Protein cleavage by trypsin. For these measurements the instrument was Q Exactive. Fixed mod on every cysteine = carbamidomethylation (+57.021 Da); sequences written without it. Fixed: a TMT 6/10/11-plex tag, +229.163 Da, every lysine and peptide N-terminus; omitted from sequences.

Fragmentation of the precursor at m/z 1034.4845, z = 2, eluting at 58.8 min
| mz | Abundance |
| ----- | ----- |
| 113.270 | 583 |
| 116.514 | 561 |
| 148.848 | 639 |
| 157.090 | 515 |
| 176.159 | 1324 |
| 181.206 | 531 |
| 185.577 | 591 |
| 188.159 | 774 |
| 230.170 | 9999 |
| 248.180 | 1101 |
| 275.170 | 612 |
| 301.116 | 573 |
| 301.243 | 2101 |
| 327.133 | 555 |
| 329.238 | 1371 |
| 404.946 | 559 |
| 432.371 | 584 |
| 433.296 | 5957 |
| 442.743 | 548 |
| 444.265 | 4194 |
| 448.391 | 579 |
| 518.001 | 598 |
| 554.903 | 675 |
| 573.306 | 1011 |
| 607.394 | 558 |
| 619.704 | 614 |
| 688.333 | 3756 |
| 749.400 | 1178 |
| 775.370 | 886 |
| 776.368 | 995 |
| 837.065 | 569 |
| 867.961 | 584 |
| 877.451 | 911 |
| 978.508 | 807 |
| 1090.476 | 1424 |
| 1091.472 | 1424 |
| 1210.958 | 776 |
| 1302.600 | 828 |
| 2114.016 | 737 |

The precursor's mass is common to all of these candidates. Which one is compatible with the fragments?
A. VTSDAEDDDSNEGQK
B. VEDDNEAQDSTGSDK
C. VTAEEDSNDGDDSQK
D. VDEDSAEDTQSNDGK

VDEDSAEDTQSNDGK, option D.

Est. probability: 0.90
Fragment annotation: 230.170 tag ion | 301.243 a1 | 329.238 b1 | 433.296 y2 | 444.265 b2 | 573.306 b3 | 688.333 b4 | 749.400 y5 | 775.370 b5 | 877.451 y6 | 978.508 y7 | 1090.476 b8 | 1091.472 b8 isotope